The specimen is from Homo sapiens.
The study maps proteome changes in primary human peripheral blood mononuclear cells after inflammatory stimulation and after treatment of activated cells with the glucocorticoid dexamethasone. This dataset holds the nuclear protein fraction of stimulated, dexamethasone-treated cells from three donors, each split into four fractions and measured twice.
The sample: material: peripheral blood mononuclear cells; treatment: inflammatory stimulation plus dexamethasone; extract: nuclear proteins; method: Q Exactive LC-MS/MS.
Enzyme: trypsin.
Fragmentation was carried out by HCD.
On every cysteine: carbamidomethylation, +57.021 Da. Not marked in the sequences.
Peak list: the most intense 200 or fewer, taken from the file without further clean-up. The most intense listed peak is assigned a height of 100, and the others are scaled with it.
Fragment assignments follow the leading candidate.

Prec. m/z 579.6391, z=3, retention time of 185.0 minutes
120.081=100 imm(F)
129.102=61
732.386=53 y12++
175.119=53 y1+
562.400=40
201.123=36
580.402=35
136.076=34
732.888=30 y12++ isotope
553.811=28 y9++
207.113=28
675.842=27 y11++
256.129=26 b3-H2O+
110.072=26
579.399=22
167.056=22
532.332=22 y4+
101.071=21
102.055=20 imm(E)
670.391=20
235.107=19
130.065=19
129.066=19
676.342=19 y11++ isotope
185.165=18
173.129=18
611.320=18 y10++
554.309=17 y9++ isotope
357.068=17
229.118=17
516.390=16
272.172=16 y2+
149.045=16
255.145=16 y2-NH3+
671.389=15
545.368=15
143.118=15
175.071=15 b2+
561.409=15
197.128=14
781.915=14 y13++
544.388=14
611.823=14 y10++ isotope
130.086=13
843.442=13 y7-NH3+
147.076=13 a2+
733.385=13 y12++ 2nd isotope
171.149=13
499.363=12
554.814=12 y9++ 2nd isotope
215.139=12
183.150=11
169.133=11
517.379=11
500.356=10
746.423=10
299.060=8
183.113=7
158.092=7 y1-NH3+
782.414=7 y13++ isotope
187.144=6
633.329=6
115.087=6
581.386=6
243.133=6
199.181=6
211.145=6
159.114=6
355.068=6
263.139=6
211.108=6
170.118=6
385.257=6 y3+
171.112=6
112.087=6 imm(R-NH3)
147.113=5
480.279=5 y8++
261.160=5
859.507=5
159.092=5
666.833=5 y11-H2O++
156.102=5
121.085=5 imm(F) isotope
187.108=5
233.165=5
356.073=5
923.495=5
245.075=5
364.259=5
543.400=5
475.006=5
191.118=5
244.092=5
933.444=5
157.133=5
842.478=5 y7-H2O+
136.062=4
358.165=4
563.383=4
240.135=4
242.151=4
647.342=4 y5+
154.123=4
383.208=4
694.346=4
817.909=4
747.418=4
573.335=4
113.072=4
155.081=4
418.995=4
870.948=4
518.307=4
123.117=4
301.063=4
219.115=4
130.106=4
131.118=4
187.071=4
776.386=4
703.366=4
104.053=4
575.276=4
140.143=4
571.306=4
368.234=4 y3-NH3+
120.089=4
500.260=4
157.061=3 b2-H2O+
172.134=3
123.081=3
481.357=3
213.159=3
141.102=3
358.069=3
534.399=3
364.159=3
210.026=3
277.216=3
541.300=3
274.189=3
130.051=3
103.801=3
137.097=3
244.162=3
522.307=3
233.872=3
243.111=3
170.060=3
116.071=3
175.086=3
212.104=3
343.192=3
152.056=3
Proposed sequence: SSVLEN(+0.98)FVGRDFLPR (almost certain)
Molecular formula: C78H121N21O24 | Precursor mass error: +3.5 ppm | Neutral mass: 1735.895 Da